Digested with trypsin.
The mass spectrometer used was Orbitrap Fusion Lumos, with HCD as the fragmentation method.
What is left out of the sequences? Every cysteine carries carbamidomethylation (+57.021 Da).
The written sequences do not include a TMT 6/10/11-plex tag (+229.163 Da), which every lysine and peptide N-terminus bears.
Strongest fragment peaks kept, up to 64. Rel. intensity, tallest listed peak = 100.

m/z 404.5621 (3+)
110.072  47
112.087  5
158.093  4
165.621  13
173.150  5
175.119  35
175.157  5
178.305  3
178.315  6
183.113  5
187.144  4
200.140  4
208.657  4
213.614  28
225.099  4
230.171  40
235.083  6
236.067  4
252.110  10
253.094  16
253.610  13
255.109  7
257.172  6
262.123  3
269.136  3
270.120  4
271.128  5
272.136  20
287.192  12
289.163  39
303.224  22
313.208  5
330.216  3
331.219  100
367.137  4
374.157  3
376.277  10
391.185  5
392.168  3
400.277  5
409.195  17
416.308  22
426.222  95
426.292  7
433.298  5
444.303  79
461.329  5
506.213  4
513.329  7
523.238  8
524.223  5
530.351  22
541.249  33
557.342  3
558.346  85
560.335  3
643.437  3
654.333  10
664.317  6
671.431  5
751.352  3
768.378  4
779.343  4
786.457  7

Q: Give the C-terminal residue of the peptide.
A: The residue is arginine (R).

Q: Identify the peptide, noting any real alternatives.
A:
* TLNLDHNR: confident

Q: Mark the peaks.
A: 331.219 b1; 426.222 y3; 558.346 b3; 444.303 b2; 110.072 imm. H; 230.171 intact tag; 289.163 y2; 175.119 y1; 541.249 y4; 213.614 y3++; 530.351 a3; 416.308 a2; 303.224 a1; 272.136 y2-NH3; 409.195 y3-NH3; 253.094 internal DH; 654.333 y5; 252.110 internal HN; 523.238 y4-H2O; 426.292 b2-H2O; 786.457 b5; 112.087 imm. R-NH3; 524.223 y4-NH3; 671.431 b4; 271.128 y4++; 225.099 internal DH-CO; 367.137 internal DHN; 768.378 y6; 158.093 y1-NH3; 751.352 y6-NH3; 262.123 y4-H2O++; 643.437 a4

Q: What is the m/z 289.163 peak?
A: Ion: y2. m/z: 289.163. Corresponds to the last 2 residues (NR), charge 1+.